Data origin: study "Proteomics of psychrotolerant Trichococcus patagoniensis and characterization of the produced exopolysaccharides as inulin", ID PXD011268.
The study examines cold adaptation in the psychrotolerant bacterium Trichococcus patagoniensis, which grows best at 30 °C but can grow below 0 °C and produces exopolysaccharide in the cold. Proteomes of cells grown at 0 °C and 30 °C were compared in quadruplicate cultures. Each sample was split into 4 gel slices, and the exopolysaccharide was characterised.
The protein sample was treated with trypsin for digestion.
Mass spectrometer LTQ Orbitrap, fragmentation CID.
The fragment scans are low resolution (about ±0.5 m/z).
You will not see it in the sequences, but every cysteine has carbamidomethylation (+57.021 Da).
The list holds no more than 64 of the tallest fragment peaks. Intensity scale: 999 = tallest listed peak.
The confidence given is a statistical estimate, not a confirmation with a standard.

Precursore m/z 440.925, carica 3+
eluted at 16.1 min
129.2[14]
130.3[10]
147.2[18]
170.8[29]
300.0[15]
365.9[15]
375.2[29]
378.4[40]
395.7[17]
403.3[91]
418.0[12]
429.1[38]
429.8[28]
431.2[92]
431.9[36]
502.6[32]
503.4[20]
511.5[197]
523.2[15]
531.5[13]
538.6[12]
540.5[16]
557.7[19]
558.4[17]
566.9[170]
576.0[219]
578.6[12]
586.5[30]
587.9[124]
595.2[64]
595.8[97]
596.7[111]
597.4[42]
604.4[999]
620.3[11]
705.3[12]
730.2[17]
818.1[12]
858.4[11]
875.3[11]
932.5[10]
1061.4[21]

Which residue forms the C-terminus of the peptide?
It is lysine (K).

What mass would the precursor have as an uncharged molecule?
First m/z − 1.00728, then × 3: 1319.753 Da.

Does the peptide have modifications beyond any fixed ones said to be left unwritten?
No modification to report.

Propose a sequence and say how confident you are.
LGEYKNLKVEK (confidence 99%)

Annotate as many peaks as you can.
604.4 is y_10^2, 576.0 is y_9^2, 511.5 is y_8^2, 566.9 is y_9-H2O^2, 587.9 is b_10^2, 403.3 is y_10^3, 375.2 is y_3

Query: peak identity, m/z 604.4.
The ion y_10^2 gives the peak at m/z 604.4; it corresponds to the last 10 residues (GEYKNLKVEK), charge 2+.

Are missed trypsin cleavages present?
The count is 2, after K5 and K8.